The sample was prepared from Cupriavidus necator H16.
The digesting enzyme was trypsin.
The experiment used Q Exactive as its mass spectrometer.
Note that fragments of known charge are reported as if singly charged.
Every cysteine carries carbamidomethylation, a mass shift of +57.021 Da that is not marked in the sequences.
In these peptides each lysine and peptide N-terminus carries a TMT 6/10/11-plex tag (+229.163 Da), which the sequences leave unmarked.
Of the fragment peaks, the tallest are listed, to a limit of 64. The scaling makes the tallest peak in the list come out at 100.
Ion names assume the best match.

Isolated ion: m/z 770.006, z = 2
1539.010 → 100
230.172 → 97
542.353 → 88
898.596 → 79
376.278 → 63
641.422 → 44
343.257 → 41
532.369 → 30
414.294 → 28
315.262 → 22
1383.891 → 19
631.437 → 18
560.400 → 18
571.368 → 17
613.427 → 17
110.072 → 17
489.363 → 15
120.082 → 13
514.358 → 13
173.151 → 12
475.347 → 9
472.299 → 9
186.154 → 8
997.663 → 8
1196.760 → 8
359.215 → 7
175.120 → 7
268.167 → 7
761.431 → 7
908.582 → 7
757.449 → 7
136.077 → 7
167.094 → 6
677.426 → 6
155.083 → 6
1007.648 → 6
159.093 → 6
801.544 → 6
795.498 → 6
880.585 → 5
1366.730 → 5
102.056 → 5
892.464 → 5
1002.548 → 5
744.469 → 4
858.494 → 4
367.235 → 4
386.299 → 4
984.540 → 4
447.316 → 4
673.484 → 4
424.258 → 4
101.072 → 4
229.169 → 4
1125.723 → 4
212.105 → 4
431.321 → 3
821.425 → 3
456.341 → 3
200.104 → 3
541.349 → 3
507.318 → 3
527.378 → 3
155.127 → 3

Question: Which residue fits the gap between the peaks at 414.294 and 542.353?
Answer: The gap amounts to 128.059; the matching residue is glutamine (Q) at residue mass 128.059.

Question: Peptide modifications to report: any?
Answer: Negative.

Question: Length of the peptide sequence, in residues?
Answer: Its length is 11 residues.

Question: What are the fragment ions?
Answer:
Imm-Q	101.072
int. PG	155.083
int. AQ	200.104
tag ion	230.172
int. PGI	268.167
a1	315.262
b1	343.257
int. VPGI	367.235
y1	376.278
a2	386.299
b2	414.294
int. PGIVG	424.258
y2	475.347
a3	514.358
y3	532.369
b3	542.353
y4-H2O	613.427
y4	631.437
b4	641.422
b6	795.498
y6	801.544
a7	880.585
y7	898.596
b7	908.582
y8	997.663
b8	1007.648
y9	1125.723
y10	1196.760
precursor	1539.010

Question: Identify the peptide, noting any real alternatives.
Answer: LAQVPGIVGVK
Match confidence: 99%
Alternative assignments: n/a